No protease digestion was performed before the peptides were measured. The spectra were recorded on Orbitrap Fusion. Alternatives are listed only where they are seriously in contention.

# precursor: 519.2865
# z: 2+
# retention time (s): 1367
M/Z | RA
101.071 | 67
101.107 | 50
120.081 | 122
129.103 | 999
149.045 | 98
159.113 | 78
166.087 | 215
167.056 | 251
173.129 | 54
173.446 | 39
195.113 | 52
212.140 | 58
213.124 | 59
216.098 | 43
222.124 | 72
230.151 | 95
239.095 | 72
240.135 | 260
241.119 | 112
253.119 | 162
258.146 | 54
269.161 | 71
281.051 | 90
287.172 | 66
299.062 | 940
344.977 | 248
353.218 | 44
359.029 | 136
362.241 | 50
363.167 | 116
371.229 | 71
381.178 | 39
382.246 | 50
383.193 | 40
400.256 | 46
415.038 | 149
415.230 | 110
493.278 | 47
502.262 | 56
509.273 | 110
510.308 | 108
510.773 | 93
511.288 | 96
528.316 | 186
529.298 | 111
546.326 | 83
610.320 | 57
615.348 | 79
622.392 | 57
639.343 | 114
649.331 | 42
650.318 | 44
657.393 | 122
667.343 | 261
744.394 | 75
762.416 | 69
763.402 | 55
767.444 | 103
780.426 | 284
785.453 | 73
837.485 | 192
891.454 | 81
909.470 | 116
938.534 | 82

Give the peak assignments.
y(7) 780.426, y(6) 667.343, b(2)-H2O 240.135, y(1) 166.087, y(2) 253.119, b(6) 657.393, imm F 120.081, y(3)-H2O 363.167, y(8) 909.470, b(2)-NH3 241.119, b(5) 529.298, y(4) 509.273, internal GTKQ 415.230, b(7)-H2O 767.444, b(5)-H2O 511.288, a(2) 230.151, prec-NH3++ 510.773, y(8)-H2O 891.454, b(7) 785.453, b(3) 371.229, internal GTK-H2O 269.161, y(7)-H2O 762.416, imm Q 101.071, internal GTK 287.172, y(5) 610.320, y(7)-NH3 763.402, b(2) 258.146, a(1) 101.107, internal IGTK 400.256, y(6)-NH3 650.318, b(3)-H2O 353.218, y(6)-H2O 649.331, y(3) 381.178

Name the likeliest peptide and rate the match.
1) KEIGTKQSF | very strong
Likely interfering peptide: VTSQFISKK (2+, m/z 519.30): y(3) 362.241, y(5) 622.392, y(7) 837.485, y(8) 938.534